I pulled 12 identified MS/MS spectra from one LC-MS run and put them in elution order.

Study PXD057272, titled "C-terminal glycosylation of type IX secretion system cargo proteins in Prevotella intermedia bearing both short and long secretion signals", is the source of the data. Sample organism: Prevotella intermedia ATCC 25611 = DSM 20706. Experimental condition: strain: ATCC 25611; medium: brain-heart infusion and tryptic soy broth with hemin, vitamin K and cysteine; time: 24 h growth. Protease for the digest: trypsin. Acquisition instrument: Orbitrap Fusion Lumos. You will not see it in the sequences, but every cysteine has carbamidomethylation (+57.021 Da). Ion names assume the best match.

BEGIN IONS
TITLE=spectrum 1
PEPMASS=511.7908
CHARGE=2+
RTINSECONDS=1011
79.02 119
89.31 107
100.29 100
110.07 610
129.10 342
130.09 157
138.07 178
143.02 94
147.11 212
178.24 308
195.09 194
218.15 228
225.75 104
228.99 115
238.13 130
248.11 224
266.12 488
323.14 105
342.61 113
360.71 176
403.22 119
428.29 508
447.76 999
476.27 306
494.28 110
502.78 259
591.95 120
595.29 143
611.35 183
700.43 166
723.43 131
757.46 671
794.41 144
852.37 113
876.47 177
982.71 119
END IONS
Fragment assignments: 147.11 y1 | 218.15 y2 | 428.29 y4 | 700.43 y7 | 757.46 y8 | 447.76 y9++ | 476.27 y10++ | 266.12 b3 | 323.14 b4 | 595.29 b7 | 403.22 b9++ | 876.47 b10 | 129.10 y1-H2O | 130.09 y1-NH3 | 248.11 b3-H2O | 238.13 a3 | 502.78 precursor-H2O++ | 195.09 GH internal | 110.07 immonium H
Candidate peptides:
1. AGHGSGKPLAK (prob. 0.99)
Monoisotopic mass: 1021.5669 Da
Precursor mass error: +0.2 ppm
Intensity explained: 72%
Stretches of unproven order: S5-K7, P8-L9

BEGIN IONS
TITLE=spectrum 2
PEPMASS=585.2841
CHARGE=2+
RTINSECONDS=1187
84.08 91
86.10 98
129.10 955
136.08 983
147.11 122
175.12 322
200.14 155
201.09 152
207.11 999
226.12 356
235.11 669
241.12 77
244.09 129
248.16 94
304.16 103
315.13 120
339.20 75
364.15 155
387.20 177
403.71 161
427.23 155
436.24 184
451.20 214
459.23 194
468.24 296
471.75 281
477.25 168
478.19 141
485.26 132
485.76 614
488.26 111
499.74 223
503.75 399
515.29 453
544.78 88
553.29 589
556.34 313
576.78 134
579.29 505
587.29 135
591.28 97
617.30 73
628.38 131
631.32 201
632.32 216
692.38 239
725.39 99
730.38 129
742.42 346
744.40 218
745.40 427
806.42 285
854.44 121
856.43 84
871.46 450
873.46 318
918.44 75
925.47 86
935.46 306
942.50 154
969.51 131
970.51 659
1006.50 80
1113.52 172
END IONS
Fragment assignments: 175.12 y1 | 304.16 y2 | 451.20 y3 | 579.29 y4 | 692.38 y5 | 806.42 y6 | 403.71 y6++ | 935.46 y7 | 468.24 y7++ | 1006.50 y8 | 503.75 y8++ | 235.11 b2 | 364.15 b3 | 478.19 b4 | 591.28 b5 | 387.20 y3-CH4SO | 515.29 y4-CH4SO | 628.38 y5-CH4SO | 742.42 y6-CH4SO | 871.46 y7-CH4SO | 918.44 y7-NH3 | 436.24 y7-CH4SO++ | 459.23 y7-H2O++ | 942.50 y8-CH4SO | 471.75 y8-CH4SO++ | 207.11 a2 | 553.29 precursor-CH4SO++ | 576.78 precursor-NH3++ | 315.13 AEN internal | 84.08 immonium K-NH3 | 86.10 immonium L/I | 136.08 immonium Y
Candidate peptides:
1. YAENIKM(+15.99)ER (prob. 0.99)
Monoisotopic mass: 1168.5547 Da
Precursor mass error: -0.9 ppm
Intensity explained: 57%
Stretches of unproven order: none

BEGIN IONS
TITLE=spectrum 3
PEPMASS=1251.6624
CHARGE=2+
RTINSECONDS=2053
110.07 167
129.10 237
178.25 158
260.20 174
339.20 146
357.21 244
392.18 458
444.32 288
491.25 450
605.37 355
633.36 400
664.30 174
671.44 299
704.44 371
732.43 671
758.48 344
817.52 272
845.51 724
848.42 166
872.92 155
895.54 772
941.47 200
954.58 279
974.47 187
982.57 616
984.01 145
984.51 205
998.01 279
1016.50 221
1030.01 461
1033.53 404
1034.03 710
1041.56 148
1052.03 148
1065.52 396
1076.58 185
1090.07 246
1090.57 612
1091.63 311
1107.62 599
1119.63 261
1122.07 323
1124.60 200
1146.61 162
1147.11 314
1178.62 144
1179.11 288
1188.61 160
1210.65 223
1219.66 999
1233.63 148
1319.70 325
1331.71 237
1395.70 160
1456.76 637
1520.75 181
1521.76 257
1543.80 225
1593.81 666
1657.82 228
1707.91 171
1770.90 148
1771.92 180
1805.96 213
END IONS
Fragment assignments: 260.20 y2 | 444.32 y4 | 671.44 y7 | 758.48 y8 | 895.54 y9 | 1107.62 y11 | 1520.75 y14 | 1657.82 y15 | 1770.90 y16 | 357.21 b3 | 633.36 b5 | 732.43 b6 | 845.51 b7 | 982.57 b8 | 1119.63 b9 | 1395.70 b11 | 872.92 b14++ | 1030.01 b18++ | 1065.52 b19++ | 1122.07 b20++ | 1178.62 b21++ | 129.10 y1-H2O | 1319.70 y13-CH4SO | 1456.76 y14-CH4SO | 1593.81 y15-CH4SO | 1805.96 y17-CH4SO | 1179.11 y21-NH3++ | 339.20 b3-H2O | 1331.71 b11-CH4SO | 1543.80 b13-CH4SO | 605.37 a5 | 704.44 a6 | 817.52 a7 | 954.58 a8 | 1091.63 a9 | 1219.66 precursor-CH4SO++ | 392.18 IDY internal | 491.25 DYLV internal | 110.07 immonium H | 1521.76 y14 iso1 | 1771.92 y16 iso1
Candidate peptides:
1. KIDYLVIHHM(+15.99)EPDHSGGLALLK (prob. 0.99)
Monoisotopic mass: 2501.3101 Da
Precursor mass error: +0.1 ppm
Intensity explained: 72%
Stretches of unproven order: K1-D3, Y4-L5, M10-E11, P12-D13, G16-L18

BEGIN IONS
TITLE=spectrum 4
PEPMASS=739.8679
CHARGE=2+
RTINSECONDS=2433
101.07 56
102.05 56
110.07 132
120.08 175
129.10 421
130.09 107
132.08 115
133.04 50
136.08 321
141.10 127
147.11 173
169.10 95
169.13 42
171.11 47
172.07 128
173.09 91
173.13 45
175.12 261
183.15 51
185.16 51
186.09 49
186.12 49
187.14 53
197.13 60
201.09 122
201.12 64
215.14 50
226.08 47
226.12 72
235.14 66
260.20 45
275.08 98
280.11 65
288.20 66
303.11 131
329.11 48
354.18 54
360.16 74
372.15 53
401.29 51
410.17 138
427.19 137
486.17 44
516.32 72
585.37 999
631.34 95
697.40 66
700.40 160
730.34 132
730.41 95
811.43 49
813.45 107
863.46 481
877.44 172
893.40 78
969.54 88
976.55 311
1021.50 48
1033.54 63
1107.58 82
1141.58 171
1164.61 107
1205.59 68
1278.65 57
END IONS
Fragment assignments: 175.12 y1 | 288.20 y2 | 585.37 y5 | 700.40 y6 | 863.46 y7 | 976.55 y8 | 1107.58 y9 | 1164.61 y10 | 1278.65 y11 | 201.09 b2 | 372.15 b4 | 486.17 b5-NH3 | 173.09 a2 | 169.13 PV-CO internal | 172.07 NG internal | 173.13 VT-CO internal | 187.14 TI-CO internal | 197.13 PV internal | 201.12 VT internal | 215.14 TI internal | 303.11 NGM internal | 102.05 immonium E | 136.08 immonium Y
Candidate peptides:
1. AENGMIYDPVTIR (prob. 0.99)
Monoisotopic mass: 1477.7235 Da
Precursor mass error: -1.5 ppm
Intensity explained: 49%
Protein match: Inosine-5'-monophosphate dehydrogenase (guaB, A0A0S3ULB8)
Protein positions: 104-116
Stretches of unproven order: A1-E2, P9-T11
Probable co-eluting peptide: NCGDGVM(+15.99)VDDIIR, charge 2, m/z 740.33; its peaks: 275.08 b2 | 401.29 y3 | 516.32 y4 | 631.34 y5 | 730.41 y6 | 877.44 y7 | 1033.54 y9 | 1205.59 y11

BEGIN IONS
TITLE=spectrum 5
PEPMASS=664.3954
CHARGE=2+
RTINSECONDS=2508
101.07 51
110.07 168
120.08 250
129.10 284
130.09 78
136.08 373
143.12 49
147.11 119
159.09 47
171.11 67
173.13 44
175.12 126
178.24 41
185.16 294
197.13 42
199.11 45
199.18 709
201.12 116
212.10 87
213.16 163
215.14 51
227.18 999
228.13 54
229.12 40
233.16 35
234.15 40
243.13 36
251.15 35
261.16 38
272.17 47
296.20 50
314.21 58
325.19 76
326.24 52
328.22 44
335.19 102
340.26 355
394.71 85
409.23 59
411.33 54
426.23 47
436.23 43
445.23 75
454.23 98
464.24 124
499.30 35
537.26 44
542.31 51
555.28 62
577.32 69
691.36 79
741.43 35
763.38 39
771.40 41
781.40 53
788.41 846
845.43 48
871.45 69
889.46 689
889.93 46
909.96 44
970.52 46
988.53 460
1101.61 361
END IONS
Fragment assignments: 147.11 y1 | 234.15 y2 | 335.19 y3 | 464.24 y4 | 577.32 y5 | 691.36 y6 | 788.41 y7 | 394.71 y7++ | 889.46 y8 | 445.23 y8++ | 988.53 y9 | 1101.61 y10 | 227.18 b2 | 340.26 b3 | 129.10 y1-H2O | 130.09 y1-NH3 | 871.45 y8-H2O | 436.23 y8-H2O++ | 970.52 y9-H2O | 542.31 y10-H2O++ | 199.18 a2 | 171.11 TP-CO internal | 173.13 VT-CO internal | 185.16 LV-CO internal | 199.11 TP internal | 201.12 VT internal | 212.10 PN internal | 213.16 LV internal | 215.14 IE-CO internal | 228.13 NI internal | 243.13 IE internal | 296.20 LVT-H2O internal | 314.21 LVT internal | 325.19 PNI internal | 326.24 LLV internal | 426.23 TPNI internal | 454.23 PNIE internal | 555.28 PNIET internal
Candidate peptides:
1. LLLVTPNIETSK (prob. 0.99)
Monoisotopic mass: 1326.7759 Da
Precursor mass error: +0.3 ppm
Intensity explained: 79%
Stretches of unproven order: none

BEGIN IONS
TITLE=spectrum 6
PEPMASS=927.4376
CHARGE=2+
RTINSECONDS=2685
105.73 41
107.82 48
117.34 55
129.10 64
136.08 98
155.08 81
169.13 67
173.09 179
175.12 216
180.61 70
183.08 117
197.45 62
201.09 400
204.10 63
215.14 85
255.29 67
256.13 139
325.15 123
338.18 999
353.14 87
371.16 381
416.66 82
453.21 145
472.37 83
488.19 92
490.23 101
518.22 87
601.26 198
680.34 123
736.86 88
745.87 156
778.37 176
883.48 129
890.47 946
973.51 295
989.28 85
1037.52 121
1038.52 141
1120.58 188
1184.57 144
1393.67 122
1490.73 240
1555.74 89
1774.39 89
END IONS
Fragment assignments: 175.12 y1 | 338.18 y2 | 453.21 y3 | 680.34 y5 | 890.47 y7 | 1184.57 y9 | 201.09 b2 | 973.51 y8-CH4SO | 1120.58 y9-CH4SO | 1393.67 y12-CH4SO | 1490.73 y13-CH4SO | 183.08 b2-H2O | 173.09 a2 | 155.08 PG internal | 256.13 PGT internal | 371.16 PGTD internal | 518.22 PGTDF internal | 136.08 immonium Y
Candidate peptides:
1. EAVPGTDFM(+15.99)PLQVDYR (prob. 0.99)
Monoisotopic mass: 1852.8666 Da
Precursor mass error: -3.2 ppm
Intensity explained: 67%
Protein match: Polyribonucleotide nucleotidyltransferase (pnp, A0A2G9IGZ6)
Protein positions: 49-64
Stretches of unproven order: E1-A2, V3-D7, F8-M9, P10-L11, Q12-V13

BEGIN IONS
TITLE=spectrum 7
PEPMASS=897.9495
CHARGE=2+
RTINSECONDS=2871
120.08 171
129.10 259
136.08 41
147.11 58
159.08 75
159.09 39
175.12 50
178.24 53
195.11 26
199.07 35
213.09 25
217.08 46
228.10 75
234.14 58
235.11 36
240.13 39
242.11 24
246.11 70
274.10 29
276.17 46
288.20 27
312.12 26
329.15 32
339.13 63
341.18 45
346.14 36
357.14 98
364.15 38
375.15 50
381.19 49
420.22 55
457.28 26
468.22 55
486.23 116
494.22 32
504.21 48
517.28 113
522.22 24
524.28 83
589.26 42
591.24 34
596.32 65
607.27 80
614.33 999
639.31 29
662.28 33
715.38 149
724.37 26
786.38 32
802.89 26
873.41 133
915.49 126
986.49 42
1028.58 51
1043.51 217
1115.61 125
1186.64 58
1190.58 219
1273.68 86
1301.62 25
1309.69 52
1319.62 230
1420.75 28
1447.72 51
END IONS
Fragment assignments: 147.11 y1 | 234.14 y2 | 420.22 y3 | 517.28 y4 | 614.33 y5 | 715.38 y6 | 915.49 y8 | 1028.58 y9 | 1115.61 y10 | 1186.64 y11 | 1273.68 y12 | 1420.75 y13 | 159.08 b2 | 246.11 b3 | 375.15 b4 | 522.22 b5 | 129.10 y1-H2O | 596.32 y5-H2O | 228.10 b3-H2O | 357.14 b4-H2O | 504.21 b5-H2O | 591.24 b6-H2O | 662.28 b7-H2O | 494.22 a5 | 195.11 PP internal | 199.07 SE-H2O internal | 217.08 SE internal | 235.11 FS internal | 274.10 GSE internal | 346.14 SEF-H2O internal | 364.15 SEF internal | 381.19 PPW internal | 468.22 PPWS internal | 120.08 immonium F | 159.09 immonium W
Candidate peptides:
1. TGSEFSASLSITPPWSK (prob. 0.99)
Monoisotopic mass: 1793.8836 Da
Precursor mass error: +0.5 ppm
Intensity explained: 64%
Stretches of unproven order: T1-G2, S10-I11

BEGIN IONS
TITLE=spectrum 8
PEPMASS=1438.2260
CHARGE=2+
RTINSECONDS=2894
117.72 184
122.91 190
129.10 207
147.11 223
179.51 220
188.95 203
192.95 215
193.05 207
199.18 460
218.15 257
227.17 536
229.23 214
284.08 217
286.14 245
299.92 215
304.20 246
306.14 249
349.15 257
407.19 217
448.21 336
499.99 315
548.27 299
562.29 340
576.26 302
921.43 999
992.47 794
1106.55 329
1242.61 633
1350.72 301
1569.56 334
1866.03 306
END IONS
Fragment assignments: 147.11 y1 | 218.15 y2 | 448.21 y4 | 576.26 y6 | 921.43 y9 | 992.47 y10 | 1242.61 y12 | 227.17 b2 | 129.10 y1-H2O | 199.18 a2 | 286.14 LGD internal | 306.14 TFG internal
Candidate peptides:
1. IILGDYVTTEDGTGVVHIAPTFGADDAK (prob. 0.90)
Monoisotopic mass: 2874.4287 Da
Precursor mass error: +3.0 ppm
Intensity explained: 52%
Protein match: Isoleucine--tRNA ligase (ileS, A0AAD1BKA8)
Protein positions: 387-414
Stretches of unproven order: L3-V16, H17-I18, P20-F22, G23-A24

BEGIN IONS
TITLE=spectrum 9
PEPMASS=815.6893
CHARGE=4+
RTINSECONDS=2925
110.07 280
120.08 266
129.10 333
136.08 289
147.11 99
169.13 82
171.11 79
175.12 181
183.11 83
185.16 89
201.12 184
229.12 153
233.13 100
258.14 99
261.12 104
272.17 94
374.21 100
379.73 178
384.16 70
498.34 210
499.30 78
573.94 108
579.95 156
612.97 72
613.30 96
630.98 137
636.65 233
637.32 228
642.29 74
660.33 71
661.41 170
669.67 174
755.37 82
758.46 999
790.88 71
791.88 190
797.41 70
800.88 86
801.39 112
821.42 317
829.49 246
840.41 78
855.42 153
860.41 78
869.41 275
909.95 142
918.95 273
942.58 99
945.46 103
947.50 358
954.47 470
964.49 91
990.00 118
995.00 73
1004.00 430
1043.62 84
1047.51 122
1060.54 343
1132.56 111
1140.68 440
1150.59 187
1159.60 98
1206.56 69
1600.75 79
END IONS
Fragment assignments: 175.12 y1 | 272.17 y2 | 498.34 y4 | 661.41 y5 | 758.46 y6 | 379.73 y6++ | 829.49 y7 | 942.58 y8 | 1043.62 y9 | 1140.68 y10 | 229.12 b2 | 800.88 b14++ | 869.41 b15++ | 579.95 b15+++ | 918.95 b16++ | 612.97 b16+++ | 954.47 b17++ | 636.65 b17+++ | 1004.00 b18++ | 669.67 b18+++ | 1060.54 b19++ | 1159.60 b21++ | 791.88 b14-H2O++ | 860.41 b15-H2O++ | 909.95 b16-H2O++ | 945.46 b17-H2O++ | 995.00 b18-H2O++ | 1150.59 b21-H2O++ | 201.12 a2 | 171.11 VA internal | 233.13 PY-CO internal | 258.14 LSG internal | 261.12 PY internal | 374.21 PYL internal | 110.07 immonium H | 120.08 immonium F | 136.08 immonium Y | 613.30 b16+++ iso1 | 801.39 b14++ iso1
Candidate peptides:
1. EVVEEERHSLSGTFHVAVLPTIAPYLIPR (prob. 0.99)
Monoisotopic mass: 3258.7401 Da
Precursor mass error: -3.7 ppm
Intensity explained: 71%
Stretches of unproven order: E1-V2, V3-F14

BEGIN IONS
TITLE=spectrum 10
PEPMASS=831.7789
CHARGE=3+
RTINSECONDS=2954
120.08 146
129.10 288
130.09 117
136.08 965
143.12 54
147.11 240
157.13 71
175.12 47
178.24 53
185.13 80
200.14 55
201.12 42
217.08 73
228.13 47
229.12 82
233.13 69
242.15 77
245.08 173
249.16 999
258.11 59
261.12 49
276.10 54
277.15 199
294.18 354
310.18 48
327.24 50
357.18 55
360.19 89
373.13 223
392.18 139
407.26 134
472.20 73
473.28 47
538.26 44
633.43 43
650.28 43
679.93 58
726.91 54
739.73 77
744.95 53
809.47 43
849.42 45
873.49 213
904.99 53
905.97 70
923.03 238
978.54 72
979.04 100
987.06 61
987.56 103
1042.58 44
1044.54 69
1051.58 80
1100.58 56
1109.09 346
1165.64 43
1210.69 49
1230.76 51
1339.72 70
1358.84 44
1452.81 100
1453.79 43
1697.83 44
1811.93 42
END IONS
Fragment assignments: 147.11 y1 | 294.18 y2 | 407.26 y3 | 633.43 y5 | 1230.76 y10 | 1358.84 y11 | 679.93 y11++ | 873.49 y14++ | 923.03 y15++ | 987.06 y16++ | 1051.58 y17++ | 1109.09 y18++ | 739.73 y18+++ | 1165.64 y19++ | 277.15 b2 | 392.18 b3 | 1100.58 b18++ | 129.10 y1-H2O | 130.09 y1-NH3 | 978.54 y16-NH3++ | 1042.58 y17-H2O++ | 249.16 a2 | 200.14 QV-CO internal | 201.12 ID-CO internal | 217.08 DE-CO internal | 228.13 QV internal | 229.12 ID internal | 245.08 DE internal | 258.11 EQ internal | 357.18 EQV internal | 373.13 DEQ internal | 472.20 DEQV internal | 120.08 immonium F | 136.08 immonium Y | 979.04 y16-NH3++ iso1 | 987.56 y16++ iso1
Candidate peptides:
1. YIDEQVEEEKNVRDILLLFK (prob. 0.99)
Monoisotopic mass: 2492.3163 Da
Precursor mass error: -0.6 ppm
Intensity explained: 79%
Stretches of unproven order: N11-I15

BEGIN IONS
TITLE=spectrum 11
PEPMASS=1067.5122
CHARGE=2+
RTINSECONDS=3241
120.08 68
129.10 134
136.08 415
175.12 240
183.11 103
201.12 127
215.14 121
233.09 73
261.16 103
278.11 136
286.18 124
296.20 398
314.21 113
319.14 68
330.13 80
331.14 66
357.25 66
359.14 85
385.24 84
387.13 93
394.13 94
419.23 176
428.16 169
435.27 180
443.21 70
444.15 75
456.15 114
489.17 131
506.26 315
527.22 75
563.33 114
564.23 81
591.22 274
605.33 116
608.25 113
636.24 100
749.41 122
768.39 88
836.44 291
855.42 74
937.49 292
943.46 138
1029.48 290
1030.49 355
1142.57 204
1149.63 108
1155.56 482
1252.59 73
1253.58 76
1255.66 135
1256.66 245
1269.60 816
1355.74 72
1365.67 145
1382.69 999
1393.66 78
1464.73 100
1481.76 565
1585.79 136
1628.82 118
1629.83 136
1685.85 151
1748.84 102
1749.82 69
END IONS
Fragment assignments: 175.12 y1 | 435.27 y3 | 563.33 y4 | 749.41 y5 | 836.44 y6 | 937.49 y7 | 1155.56 y9 | 1269.60 y10 | 1382.69 y11 | 1481.76 y12 | 1628.82 y13 | 1685.85 y14 | 278.11 b2 | 1252.59 y10-NH3 | 1365.67 y11-NH3 | 1464.73 y12-NH3 | 489.17 b5-NH3 | 636.24 b6-NH3 | 319.14 NGF internal | 120.08 immonium F | 136.08 immonium Y | 1253.58 y10-NH3 iso1 | 1629.83 y13 iso1
Candidate peptides:
1. YNGNGFVLNSMTSWQFLR (prob. 0.99)
Monoisotopic mass: 2133.0102 Da
Precursor mass error: -0.2 ppm
Intensity explained: 51%
Stretches of unproven order: Y1-N2, G3-N4, S10-M11, F16-L17
Probable co-eluting peptide: VTLAYDDVLLSSSYVSGTNK, charge 2, m/z 1066.54; its peaks: 201.12 b2 | 261.16 y2 | 314.21 b3 | 385.24 b4 | 419.23 y4 | 506.26 y5 | 605.33 y6 | 768.39 y7 | 855.42 y8 | 1029.48 y10 | 1142.57 y11 | 1255.66 y12

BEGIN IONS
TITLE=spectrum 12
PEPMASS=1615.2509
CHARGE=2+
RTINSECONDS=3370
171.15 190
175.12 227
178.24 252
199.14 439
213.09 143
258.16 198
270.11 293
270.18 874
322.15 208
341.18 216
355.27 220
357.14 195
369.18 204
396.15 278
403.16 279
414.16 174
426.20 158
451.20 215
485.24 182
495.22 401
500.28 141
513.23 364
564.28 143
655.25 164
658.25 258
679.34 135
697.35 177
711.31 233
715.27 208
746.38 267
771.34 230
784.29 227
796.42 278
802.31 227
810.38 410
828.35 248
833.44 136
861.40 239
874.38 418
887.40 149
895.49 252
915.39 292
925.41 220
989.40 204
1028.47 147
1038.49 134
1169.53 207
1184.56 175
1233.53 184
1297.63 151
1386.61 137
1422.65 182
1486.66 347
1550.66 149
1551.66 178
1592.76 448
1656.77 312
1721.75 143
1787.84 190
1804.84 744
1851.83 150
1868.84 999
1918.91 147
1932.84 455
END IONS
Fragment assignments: 175.12 y1 | 322.15 y2 | 451.20 y3 | 564.28 y4 | 711.31 y5 | 874.38 y6 | 989.40 y7 | 1233.53 y9 | 1550.66 y12 | 1932.84 y16 | 199.14 b2 | 270.18 b3 | 796.42 b9 | 895.49 b10 | 1184.56 b12 | 1297.63 b13 | 258.16 y2-CH4SO | 500.28 y4-CH4SO | 810.38 y6-CH4SO | 925.41 y7-CH4SO | 1038.49 y8-CH4SO | 1169.53 y9-CH4SO | 1486.66 y12-CH4SO | 1656.77 y14-CH4SO | 1868.84 y16-CH4SO | 171.15 a2 | 270.11 GPD internal | 357.14 SGPD internal | 369.18 PDGV internal | 403.16 CEI internal | 658.25 PDGVCE internal | 1551.66 y12 iso1
Candidate peptides:
1. VVAISGPDGVCEIPDGITSEMIDYM(+15.99)LEM(+15.99)R (prob. 0.90)
Monoisotopic mass: 3228.4699 Da
Precursor mass error: +5.4 ppm
Intensity explained: 55%
Stretches of unproven order: I4-G9, C11-E12, P14-I17, T18-E20, M21-I22